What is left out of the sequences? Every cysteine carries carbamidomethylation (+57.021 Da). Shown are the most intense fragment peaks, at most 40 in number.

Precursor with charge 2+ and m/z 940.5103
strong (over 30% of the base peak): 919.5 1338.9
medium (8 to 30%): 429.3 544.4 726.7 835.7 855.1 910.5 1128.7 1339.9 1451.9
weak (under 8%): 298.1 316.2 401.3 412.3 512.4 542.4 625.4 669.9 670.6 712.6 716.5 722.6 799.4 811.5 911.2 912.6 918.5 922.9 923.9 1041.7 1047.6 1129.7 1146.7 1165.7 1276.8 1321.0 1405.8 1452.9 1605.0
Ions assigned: y4 (512.4) | y5 (625.4) | y6 (712.6) | y7 (799.4) | y8 (912.6) | y9 (1041.7) | y10 (1128.7) | y12 (1338.9) | y12^2 (669.9) | y13 (1451.9) | y13^2 (726.7) | y16^2 (855.1) | b3 (316.2) | b4 (429.3) | b5 (542.4) | b3-18 (298.1) | b4-17 (412.3) | a4 (401.3) | y10 13C (1129.7) | y12 13C (1339.9) | y13 13C (1452.9)
Peptide candidates:
1) [+43.0058]-QSGIIPISELSSLHVEK	very likely, 90%
Formula: C82H138N22O28
Calculated monoisotopic mass: 1879.0051 Da
Error: +0.5 ppm
Backbone bonds with an ion: 11 of 16
Organism: Bacillus subtilis
Neutral mass: 1879.006 Da
Order not shown by the fragments: S2-G3, P6-I7, H14-K17

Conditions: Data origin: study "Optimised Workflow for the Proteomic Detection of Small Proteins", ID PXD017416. The origin of the sample is Bacillus subtilis subsp. subtilis str. 168. Conditions of this sample: strain: 168 trp+; material: cells; extract: Lys-C digest; method: LTQ Orbitrap Elite, CID. The method of fragmentation was CID. Fragment m/z values are accurate only to about 0.5.